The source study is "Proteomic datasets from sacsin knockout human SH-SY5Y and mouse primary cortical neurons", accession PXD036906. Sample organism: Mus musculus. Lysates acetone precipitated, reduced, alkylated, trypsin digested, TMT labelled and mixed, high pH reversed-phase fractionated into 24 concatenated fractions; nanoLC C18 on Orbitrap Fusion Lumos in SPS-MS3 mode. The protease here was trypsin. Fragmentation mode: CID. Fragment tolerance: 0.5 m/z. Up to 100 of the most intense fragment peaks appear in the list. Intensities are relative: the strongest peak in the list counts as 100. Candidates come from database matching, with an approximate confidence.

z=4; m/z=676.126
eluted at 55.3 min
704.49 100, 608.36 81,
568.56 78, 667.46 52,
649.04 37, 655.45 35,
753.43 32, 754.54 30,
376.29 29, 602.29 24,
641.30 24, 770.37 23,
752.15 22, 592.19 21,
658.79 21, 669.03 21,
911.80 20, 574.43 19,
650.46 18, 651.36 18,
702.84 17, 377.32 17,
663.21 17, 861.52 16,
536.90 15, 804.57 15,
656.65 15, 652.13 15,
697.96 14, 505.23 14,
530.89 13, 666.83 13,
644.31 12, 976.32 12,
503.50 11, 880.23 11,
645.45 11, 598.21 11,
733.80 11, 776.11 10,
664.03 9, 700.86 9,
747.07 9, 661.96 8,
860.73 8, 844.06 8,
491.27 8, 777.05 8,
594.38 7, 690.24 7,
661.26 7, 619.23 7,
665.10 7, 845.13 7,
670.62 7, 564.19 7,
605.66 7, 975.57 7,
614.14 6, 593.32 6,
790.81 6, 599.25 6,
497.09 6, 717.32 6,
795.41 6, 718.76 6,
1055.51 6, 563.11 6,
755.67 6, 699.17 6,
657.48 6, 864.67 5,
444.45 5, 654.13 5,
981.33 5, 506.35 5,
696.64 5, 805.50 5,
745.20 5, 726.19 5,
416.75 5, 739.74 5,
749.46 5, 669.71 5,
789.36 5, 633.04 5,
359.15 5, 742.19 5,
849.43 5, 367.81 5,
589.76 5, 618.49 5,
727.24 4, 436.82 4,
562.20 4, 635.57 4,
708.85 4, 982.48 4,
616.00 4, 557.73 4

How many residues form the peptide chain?
19 residues.

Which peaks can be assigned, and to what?
376.29 -> y1 | 505.23 -> y2 | 506.35 -> y2 13C | 592.19 -> y3 | 593.32 -> y3 13C | 598.21 -> y8++ | 644.31 -> b2 | 704.49 -> b10++ | 752.15 -> y4 | 804.57 -> b12++ | 880.23 -> y5 | 911.80 -> b14++ | 981.33 -> y6

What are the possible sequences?
[+229.1629]-K[+229.1629]GGGISFNSTVTLTQC[+57.0215]SEK[+229.1629] (99%)

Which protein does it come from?
Developmentally-regulated GTP-binding protein 2 (Drg2, Q9QXB9), residues 183 to 201.